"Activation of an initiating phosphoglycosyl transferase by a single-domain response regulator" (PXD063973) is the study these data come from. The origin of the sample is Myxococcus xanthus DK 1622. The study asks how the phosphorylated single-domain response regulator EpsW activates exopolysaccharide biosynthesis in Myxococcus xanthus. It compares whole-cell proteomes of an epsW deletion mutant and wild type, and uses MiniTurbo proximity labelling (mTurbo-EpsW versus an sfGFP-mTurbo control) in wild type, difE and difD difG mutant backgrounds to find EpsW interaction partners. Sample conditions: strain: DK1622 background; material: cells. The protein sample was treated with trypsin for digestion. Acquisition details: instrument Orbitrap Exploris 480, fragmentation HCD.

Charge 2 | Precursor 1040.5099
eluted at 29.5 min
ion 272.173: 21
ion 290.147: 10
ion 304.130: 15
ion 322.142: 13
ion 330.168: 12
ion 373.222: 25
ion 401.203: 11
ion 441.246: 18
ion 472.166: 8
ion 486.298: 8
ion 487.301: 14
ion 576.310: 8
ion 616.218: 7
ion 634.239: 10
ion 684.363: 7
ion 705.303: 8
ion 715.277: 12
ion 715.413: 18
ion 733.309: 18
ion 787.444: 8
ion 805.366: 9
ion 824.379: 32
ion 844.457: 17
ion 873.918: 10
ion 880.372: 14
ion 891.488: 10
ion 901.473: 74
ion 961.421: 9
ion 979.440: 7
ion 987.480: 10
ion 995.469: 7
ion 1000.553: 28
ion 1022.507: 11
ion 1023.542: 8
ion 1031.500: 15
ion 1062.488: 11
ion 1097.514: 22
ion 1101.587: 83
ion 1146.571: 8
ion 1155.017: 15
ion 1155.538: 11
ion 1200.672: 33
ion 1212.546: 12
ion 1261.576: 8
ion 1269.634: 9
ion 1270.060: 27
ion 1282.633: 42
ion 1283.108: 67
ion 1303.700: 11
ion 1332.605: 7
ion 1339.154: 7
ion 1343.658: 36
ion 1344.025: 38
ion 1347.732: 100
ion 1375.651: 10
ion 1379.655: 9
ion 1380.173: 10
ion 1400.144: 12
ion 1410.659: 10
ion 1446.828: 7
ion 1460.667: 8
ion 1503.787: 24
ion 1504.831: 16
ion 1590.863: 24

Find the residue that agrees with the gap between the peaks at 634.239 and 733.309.
A gap of 99.070 fits valine (V), residue mass 99.068.

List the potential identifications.
DESSASGVFVTVGGTEALTPR
Confidence: 99%
Not ruled out: n/a

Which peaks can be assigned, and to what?
y2 +PR (272.173) | y3 +T (373.222) | y4 +L (486.298) | y7 +TEA (787.444) | y8 +G (844.457) | y9 +G (901.473) | y10 +V (1000.553) | y11 +T (1101.587) | y12 +V (1200.672) | y13 +F (1347.732) | y15 +GV (1503.787) | y16 +S (1590.863) | b7 (634.239) | b8 +V (733.309) | b9 +F (880.372) | b10 +V (979.440) | b5-H2O (472.166) | b7-H2O (616.218) | b8-H2O (715.277) | b10-H2O (961.421) | b11-H2O (1062.488) | prec-H2O^2 (1031.500)

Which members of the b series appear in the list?
b7, b8, b9 and b10.